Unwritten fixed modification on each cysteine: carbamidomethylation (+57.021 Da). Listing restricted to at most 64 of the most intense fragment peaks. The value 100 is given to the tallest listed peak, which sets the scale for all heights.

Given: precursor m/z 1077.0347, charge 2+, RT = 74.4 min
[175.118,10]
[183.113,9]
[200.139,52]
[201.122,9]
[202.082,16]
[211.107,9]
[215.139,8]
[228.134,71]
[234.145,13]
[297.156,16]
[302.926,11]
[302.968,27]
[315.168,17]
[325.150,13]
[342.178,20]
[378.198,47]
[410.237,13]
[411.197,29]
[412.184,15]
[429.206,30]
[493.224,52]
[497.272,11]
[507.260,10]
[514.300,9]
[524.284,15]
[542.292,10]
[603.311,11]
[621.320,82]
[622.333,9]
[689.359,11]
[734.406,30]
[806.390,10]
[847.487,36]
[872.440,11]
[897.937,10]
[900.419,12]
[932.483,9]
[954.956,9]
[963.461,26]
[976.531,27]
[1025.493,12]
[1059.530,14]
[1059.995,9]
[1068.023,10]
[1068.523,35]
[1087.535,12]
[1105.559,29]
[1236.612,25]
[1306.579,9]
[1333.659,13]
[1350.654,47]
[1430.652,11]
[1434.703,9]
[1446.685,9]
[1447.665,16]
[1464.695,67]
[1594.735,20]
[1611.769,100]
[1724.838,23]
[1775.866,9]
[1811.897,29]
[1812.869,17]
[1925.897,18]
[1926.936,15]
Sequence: NLNSLFNNMEELIKDGSSK - 99%
Elemental formula: C91H149N25O33S | Monoisotopic mass: 2152.0470 Da | Mass error: +3.6 ppm | Matched intensity: 83% | Cleavages seen: 15 of 18 | Protein: Kinesin-like protein KIF11 (KIF11, P52732) | Protein positions: 537-555 | Taxon: Homo sapiens | Neutral mass: 2152.055 Da | Order not fixed by the main ion series: N1-L2, G16-S17, S18-K19
Peak labels: y14 = 1611.769, y6 = 621.320, b2 = 228.134, y13 = 1464.695, y5 = 493.224, a2 = 200.139, y12 = 1350.654, y4 = 378.198, y8 = 847.487, precursor-NH3²⁺ = 1068.523, b4 = 429.206, y7 = 734.406, y10 = 1105.559, b4-H2O = 411.197, y16 = 1811.897, y9 = 976.531, y17²⁺ = 963.461, y11 = 1236.612, y15 = 1724.838, b3 = 342.178, y14-NH3 = 1594.735, y17 = 1925.897, internal-LNS = 315.168, internal-LNS-H2O = 297.156, internal-NS = 202.082, y13-NH3 = 1447.665, b5-H2O = 524.284, b4-NH3 = 412.184, y2 = 234.145, b3-NH3 = 325.150, b8-NH3 = 900.419, y6-H2O = 603.311, b6 = 689.359, y14²⁺ = 806.390, y16-NH3²⁺ = 897.937, b5 = 542.292, precursor-H2O²⁺ = 1068.023, y17-NH3²⁺ = 954.956, a5 = 514.300, b2-NH3 = 211.107, internal-SL = 201.122, b15 = 1775.866, internal-SL-H2O = 183.113, y13-H2O = 1446.685, b11 = 1306.579

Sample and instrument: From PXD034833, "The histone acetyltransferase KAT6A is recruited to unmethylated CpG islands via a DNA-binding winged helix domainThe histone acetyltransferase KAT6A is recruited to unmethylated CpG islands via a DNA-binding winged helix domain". Sample source (organism): Homo sapiens. Recorded for this sample: strain: HEK293; material: cells; extract: FLAG immunoprecipitation. Proteolysis was carried out with trypsin. Fragmentation was carried out by HCD, with Q Exactive HF as the instrument.